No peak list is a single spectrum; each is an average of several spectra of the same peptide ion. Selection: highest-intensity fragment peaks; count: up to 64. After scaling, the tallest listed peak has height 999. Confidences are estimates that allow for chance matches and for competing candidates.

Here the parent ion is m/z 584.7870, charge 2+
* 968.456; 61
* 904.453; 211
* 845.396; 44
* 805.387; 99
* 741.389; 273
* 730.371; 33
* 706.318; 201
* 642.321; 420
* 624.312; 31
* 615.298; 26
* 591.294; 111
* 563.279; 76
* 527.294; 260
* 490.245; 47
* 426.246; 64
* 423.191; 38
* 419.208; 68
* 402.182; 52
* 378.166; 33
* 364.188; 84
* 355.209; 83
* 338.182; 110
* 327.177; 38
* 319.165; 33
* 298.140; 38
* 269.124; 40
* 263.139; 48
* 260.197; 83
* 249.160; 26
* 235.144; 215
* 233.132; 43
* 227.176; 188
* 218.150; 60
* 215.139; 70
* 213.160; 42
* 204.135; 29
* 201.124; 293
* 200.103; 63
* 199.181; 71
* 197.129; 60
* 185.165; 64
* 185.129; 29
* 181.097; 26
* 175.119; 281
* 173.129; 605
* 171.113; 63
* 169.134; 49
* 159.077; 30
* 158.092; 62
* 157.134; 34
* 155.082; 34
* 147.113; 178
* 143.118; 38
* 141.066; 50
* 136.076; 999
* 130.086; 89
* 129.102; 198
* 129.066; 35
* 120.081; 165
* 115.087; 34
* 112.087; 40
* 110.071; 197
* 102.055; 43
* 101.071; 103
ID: SLYVDTAPM(ox)R
Confidence: secure, 99%
Elemental formula: C50H81N13O17S; Monoisotopic mass: 1167.5594 Da; Share of listed intensity explained: 63%; Cleavages seen: 7 of 9; From protein: PhoH-like protein (ybeZ, P0A9K3); Protein positions: 65-74; Species: Escherichia coli
Peak identities:
112.087: R-NH3 immonium
136.076: Y immonium
158.092: y1-NH3
173.129: a2
175.119: y1
201.124: b2
235.144: YV-CO internal
263.139: YV internal
355.209: y3-CH4SO
364.188: b3
378.166: YVD internal
402.182: y3-NH3
419.208: y3
426.246: y4-CH4SO
490.245: y4
527.294: y5-CH4SO
591.294: y5
642.321: y6-CH4SO
706.318: y6
741.389: y7-CH4SO
805.387: y7
904.453: y8-CH4SO
968.456: y8

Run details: The sample originates from Escherichia coli. Spectra were acquired by HCD fragmentation.